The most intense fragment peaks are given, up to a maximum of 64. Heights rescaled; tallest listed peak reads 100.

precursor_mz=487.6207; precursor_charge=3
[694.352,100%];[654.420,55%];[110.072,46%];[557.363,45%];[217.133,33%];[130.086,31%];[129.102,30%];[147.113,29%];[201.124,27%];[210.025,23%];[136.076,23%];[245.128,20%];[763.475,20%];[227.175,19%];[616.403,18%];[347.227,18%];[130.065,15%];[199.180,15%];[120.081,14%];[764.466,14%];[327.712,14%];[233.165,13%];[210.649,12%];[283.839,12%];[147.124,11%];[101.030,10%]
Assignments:
* 147.113 = y1 +K
* 347.227 = y3 +SL
* 557.363 = y5 +PI
* 654.420 = y6 +P
* 327.712 = y6^2
* 694.352 = b6
* 129.102 = y1-H2O
* 130.086 = y1-NH3
* 201.124 = a2
Candidates, best first:
1. DLRPPDIPPISLK: 0.90
Modifications: none
Monoisotopic mass: 1459.8399 Da
Precursor error: +0.3 ppm
Intensity explained: 52%
Cleavages seen: 5 of 12
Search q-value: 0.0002
Protein match: Nudix hydrolase domain-containing protein (LtaPh_3226300, A0A640KVK5)
Position in protein: 307-319
Organism: Leishmania tarentolae
Observed mass: 1459.840 Da
Order not shown by the fragments: D1-D6, P9-I10, S11-L12

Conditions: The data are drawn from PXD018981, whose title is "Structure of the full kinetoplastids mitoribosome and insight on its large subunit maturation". Species listed for the study: Leishmania tarentolae and Trypanosoma cruzi cruzi. The enzyme used for digestion was trypsin. Setup: Q Exactive, HCD.